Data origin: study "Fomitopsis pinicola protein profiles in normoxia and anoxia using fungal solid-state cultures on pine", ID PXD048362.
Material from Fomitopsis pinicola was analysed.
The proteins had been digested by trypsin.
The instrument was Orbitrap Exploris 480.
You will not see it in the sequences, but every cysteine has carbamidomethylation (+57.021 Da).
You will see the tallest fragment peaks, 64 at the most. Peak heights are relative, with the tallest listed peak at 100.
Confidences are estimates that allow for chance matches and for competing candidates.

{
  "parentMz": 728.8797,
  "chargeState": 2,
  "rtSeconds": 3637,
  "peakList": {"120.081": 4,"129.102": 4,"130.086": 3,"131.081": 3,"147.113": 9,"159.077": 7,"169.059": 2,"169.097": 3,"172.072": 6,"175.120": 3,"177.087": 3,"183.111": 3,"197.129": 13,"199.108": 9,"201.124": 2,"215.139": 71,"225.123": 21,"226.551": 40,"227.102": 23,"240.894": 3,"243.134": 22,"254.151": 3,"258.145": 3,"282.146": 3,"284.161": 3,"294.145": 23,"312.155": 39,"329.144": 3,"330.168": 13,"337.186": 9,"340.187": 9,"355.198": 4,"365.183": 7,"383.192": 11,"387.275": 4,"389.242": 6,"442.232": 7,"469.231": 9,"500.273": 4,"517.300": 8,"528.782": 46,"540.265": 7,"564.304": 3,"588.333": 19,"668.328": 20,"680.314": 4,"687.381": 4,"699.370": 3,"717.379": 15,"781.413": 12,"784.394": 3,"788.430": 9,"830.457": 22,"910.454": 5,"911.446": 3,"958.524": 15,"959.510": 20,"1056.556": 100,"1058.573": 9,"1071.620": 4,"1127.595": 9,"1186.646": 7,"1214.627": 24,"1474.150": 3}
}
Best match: ELSAPELEAQIEK (confidence 99%)
Molecular formula: C63H105N15O24
Mass error: -0.6 ppm
Bonds covered: 10 of 12
Source protein: Carnitine O-acetyltransferase, mitochondrial (FOMPIDRAFT_1025351, S8DZF3)
Neutral mass: 1455.745 Da
Assigned peaks:
| m/z | ion |
|---|---|
| 147.113 | y1 |
| 389.242 | y3 |
| 517.300 | y4 |
| 588.333 | y5 |
| 717.379 | y6 |
| 830.457 | y7 |
| 959.510 | y8 |
| 1056.556 | y9 |
| 528.782 | y9²⁺ |
| 1127.595 | y10 |
| 564.304 | y10²⁺ |
| 1214.627 | y11 |
| 243.134 | b2 |
| 330.168 | b3 |
| 129.102 | y1-H2O |
| 130.086 | y1-NH3 |
| 258.145 | y2-H2O |
| 500.273 | y4-NH3 |
| 699.370 | y6-H2O |
| 225.123 | b2-H2O |
| 312.155 | b3-H2O |
| 383.192 | b4-H2O |
| 215.139 | a2 |
| 131.081 | int SA-CO |
| 159.077 | int SA |
| 169.097 | int AP |
| 183.111 | int LS-H2O |
| 199.108 | int PE-CO |
| 201.124 | int LS |
| 227.102 | int PE |
| 329.144 | int EAQ |
| 340.187 | int PEL |
| 442.232 | int LEAQ |
| 469.231 | int PELE |
| 540.265 | int PELEA |
| 668.328 | int PELEAQ |